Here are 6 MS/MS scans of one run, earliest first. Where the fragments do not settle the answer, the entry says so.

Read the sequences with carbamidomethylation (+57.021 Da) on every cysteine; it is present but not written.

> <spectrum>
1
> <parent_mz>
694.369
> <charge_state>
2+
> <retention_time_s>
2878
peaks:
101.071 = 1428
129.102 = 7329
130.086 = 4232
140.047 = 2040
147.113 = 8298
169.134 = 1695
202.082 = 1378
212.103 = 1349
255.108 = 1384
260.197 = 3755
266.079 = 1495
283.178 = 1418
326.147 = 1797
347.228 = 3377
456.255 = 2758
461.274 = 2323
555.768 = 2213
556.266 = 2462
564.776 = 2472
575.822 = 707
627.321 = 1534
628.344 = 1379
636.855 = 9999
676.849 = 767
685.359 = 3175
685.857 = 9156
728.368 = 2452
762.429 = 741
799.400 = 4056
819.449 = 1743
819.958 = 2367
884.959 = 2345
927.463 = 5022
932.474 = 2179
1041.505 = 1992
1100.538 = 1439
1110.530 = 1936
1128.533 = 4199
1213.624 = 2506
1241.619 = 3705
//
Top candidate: DRAIGNTAQNSLK
Posterior probability: 0.99
Also possible: none close
Peak assignments:
  101.071 imm Q
  129.102 y1-H2O
  130.086 y1-NH3
  147.113 y1
  202.082 int(NS)
  255.108 b2-NH3
  260.197 y2
  326.147 b3-NH3
  347.228 y3
  456.255 b4
  461.274 y4
  555.768 b11-H2O++
  556.266 b11-NH3++
  564.776 b11++
  627.321 b6
  628.344 y12-NH3++
  636.855 y12++
  685.359 p-H2O++
  685.857 p-NH3++
  728.368 b7
  799.400 b8
  927.463 b9
  932.474 y9
  1041.505 b10
  1100.538 a11
  1110.530 b11-H2O
  1128.533 b11
  1213.624 a12
  1241.619 b12

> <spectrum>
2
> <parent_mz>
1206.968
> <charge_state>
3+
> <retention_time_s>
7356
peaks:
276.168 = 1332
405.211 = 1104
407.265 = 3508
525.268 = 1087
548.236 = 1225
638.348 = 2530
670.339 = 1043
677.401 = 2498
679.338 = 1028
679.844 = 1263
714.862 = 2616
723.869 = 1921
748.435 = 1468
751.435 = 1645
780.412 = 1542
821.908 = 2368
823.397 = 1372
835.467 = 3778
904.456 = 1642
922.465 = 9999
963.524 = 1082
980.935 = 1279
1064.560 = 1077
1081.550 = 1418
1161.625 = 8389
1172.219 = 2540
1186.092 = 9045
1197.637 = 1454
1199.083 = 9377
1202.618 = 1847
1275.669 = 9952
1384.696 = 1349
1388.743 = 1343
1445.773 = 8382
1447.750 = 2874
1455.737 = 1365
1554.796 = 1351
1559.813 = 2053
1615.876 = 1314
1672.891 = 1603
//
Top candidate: FAAEEFKVPPATSAIITNDGIGINPTQSAGNVFLK via the M+1 peak
Posterior probability: 0.98
Also possible: none close
Peak assignments:
  276.168 int(FK)
  405.211 int(EFK)
  407.265 y3
  525.268 int(PPATSA)
  548.236 b5
  677.401 y6
  679.338 b13-H2O++
  679.844 b13-H2O++ iso1
  714.862 b14-H2O++
  723.869 b14++
  748.435 y7
  780.412 b15++
  823.397 b7
  835.467 y8
  904.456 b8-H2O
  922.465 b8
  963.524 y9
  1161.625 y11
  1275.669 y12
  1388.743 y13
  1445.773 y14
  1559.813 b15
  1615.876 y16
  1672.891 b16

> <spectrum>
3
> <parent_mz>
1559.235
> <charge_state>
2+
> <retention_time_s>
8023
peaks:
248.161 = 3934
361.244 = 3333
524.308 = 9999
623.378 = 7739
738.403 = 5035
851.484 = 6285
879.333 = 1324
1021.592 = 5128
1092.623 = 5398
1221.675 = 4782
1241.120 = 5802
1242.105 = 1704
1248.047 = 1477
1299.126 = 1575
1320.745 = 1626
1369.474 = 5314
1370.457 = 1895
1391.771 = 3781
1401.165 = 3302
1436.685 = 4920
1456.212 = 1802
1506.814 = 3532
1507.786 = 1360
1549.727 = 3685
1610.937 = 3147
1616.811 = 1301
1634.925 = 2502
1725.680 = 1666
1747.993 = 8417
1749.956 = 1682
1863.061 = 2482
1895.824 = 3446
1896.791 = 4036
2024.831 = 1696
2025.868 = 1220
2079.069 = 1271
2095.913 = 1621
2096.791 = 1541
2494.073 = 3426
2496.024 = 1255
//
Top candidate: MNAGFDNECGSADIKDAVEAGILDVYLTK via the M+1 peak
Posterior probability: 0.99
Also possible: none close
Peak assignments:
  248.161 y2
  361.244 y3
  524.308 y4
  623.378 y5
  738.403 y6
  851.484 y7
  879.333 b8
  1021.592 y9
  1092.623 y10
  1221.675 y11
  1241.120 y23++
  1320.745 y12
  1369.474 b13
  1391.771 y13
  1506.814 y14
  1549.727 p-H2O++
  1634.925 y15
  1725.680 b16
  1747.993 y16
  1895.824 b18
  2024.831 b19
  2494.073 b24

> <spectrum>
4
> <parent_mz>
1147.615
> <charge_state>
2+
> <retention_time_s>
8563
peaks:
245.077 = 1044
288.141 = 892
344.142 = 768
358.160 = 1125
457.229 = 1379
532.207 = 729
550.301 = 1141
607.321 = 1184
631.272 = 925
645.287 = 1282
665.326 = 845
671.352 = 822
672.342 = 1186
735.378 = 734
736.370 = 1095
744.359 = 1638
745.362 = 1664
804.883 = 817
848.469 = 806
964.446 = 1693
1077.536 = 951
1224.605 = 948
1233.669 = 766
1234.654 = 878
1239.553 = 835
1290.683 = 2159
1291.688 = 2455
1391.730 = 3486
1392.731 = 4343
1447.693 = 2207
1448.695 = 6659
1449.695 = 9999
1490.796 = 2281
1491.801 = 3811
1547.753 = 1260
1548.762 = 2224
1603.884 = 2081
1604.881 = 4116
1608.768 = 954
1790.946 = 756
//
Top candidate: AGLFN(+0.98)SVIVTGGNTLLQGFVER via the M+1 peak
Posterior probability: 0.50
Also possible: AGLFNSVIVTGGNTLLQGFVER via the M+2 peak (0.30); AGLFNSVIVTGGN(+0.98)TLLQGFVER via the M+1 peak (0.10)
A deamidated peptide is hard to tell from a heavier isotope of the unmodified one.
Peak assignments under the best match:
  550.301 y4
  607.321 y5
  672.342 b7-H2O
  735.378 y6
  848.469 y7
  1233.669 y11
  1290.683 y12
  1291.688 y12 iso1
  1391.730 y13
  1392.731 y13 iso1
  1490.796 y14
  1491.801 y14 iso1
  1603.884 y15
  1604.881 y15 iso1

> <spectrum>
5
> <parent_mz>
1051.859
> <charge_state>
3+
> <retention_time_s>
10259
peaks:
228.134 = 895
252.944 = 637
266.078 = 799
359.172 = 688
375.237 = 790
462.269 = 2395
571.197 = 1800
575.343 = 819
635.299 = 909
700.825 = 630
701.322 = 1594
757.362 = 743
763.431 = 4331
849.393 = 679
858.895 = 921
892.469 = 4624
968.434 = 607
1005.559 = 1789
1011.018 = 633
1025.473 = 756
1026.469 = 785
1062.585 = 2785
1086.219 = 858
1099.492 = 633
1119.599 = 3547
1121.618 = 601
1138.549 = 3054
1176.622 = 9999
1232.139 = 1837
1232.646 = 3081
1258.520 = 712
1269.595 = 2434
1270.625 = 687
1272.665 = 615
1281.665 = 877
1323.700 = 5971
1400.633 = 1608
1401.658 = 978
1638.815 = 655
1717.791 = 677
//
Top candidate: AVGMVTDDHVIMMLSDIFGGGLESTISSLR via the M+2 peak
Posterior probability: 0.99
Also possible: none close
Peak assignments:
  228.134 b3
  359.172 b4
  375.237 y3
  462.269 y4
  575.343 y5
  635.299 b12++
  700.825 b13++
  701.322 b13++ iso1
  757.362 b14++
  763.431 y7
  849.393 b16-H2O++
  892.469 y8
  1005.559 y9
  1025.473 b10
  1026.469 b10 iso1
  1062.585 y10
  1119.599 y11
  1138.549 b11
  1176.622 y12
  1269.595 b12
  1323.700 y13
  1400.633 b13
  1638.815 y16

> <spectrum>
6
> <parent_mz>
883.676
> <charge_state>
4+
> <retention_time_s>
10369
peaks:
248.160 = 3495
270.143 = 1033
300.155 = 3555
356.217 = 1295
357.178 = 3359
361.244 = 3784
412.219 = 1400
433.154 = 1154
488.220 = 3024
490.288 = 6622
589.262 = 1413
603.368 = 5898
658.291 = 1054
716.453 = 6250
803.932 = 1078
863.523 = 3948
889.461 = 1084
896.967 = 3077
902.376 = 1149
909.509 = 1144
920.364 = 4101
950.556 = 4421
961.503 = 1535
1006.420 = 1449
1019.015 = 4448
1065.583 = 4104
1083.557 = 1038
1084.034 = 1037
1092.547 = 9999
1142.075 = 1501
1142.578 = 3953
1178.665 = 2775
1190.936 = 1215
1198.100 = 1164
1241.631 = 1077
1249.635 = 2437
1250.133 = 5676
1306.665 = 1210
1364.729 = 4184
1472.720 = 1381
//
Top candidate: DALGMTSDEISQVFDEWNKGELDSFLIEITK via the M+1 peak
Posterior probability: 0.90
Also possible: DALGMTSDEISQ(+0.98)VFDEWNKGELDSFLIEITK (0.10)
A deamidated peptide is hard to tell from a heavier isotope of the unmodified one.
Peak assignments under the best match:
  248.160 y2
  300.155 b3
  356.217 int(LIE)
  357.178 b4
  361.244 y3
  433.154 int(TSDE)
  488.220 b5
  490.288 y4
  589.262 b6
  603.368 y5
  658.291 b7-H2O
  716.453 y6
  803.932 y14++
  863.523 y7
  896.967 y15++
  920.364 b9
  950.556 y8
  961.503 y16++
  1019.015 y17++
  1065.583 y9
  1083.557 y18-H2O++
  1084.034 y18-NH3++
  1092.547 y18++
  1142.075 y19++
  1142.578 y19++ iso1
  1178.665 y10
  1249.635 y21++
  1250.133 y21++ iso1
  1364.729 y12

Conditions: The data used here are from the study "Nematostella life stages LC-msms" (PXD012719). Species sampled: Nematostella vectensis. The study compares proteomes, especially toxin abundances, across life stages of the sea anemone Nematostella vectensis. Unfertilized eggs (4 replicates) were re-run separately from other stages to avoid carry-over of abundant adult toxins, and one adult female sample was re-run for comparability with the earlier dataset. The protein sample was treated with trypsin for digestion. The fragmentation method was HCD, and the measurements were made on Q Exactive.